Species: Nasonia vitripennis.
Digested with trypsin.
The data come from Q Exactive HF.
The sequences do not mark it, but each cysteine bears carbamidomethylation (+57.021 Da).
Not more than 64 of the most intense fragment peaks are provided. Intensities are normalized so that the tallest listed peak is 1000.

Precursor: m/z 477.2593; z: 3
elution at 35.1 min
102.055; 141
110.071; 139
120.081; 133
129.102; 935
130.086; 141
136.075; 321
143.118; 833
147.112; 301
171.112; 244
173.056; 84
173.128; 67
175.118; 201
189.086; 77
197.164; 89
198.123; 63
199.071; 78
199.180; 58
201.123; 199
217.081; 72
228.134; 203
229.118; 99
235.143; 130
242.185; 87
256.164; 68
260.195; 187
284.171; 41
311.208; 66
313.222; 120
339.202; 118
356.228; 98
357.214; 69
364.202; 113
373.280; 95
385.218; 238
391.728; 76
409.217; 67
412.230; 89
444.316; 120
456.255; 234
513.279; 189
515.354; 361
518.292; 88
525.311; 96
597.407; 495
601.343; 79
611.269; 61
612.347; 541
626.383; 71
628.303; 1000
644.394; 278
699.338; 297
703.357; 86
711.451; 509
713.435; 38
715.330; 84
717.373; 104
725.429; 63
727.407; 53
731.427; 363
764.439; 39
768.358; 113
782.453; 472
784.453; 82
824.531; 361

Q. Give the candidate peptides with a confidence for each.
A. REVAGDASEAALLK
Probability: 99%
Lower-ranked matches: none found

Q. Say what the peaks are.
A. 147.112: y1, 260.195: y2, 373.280: y3, 444.316: y4, 515.354: y5, 644.394: y6, 731.427: y7, 385.218: b3, 456.255: b4, 513.279: b5, 628.303: b6, 699.338: b7, 129.102: y1-H2O, 130.086: y1-NH3, 242.185: y2-H2O, 626.383: y6-H2O, 357.214: y7-H2O^2+, 784.453: y8-H2O, 768.358: b8-H2O, 228.134: internal-VAG, 256.164: internal-AAL, 102.055: immonium E

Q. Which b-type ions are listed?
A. b3, b4, b5, b6 and b7.

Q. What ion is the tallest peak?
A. m/z 628.303 is labelled b6, which refers to the first 6 residues (REVAGD), charge 1+.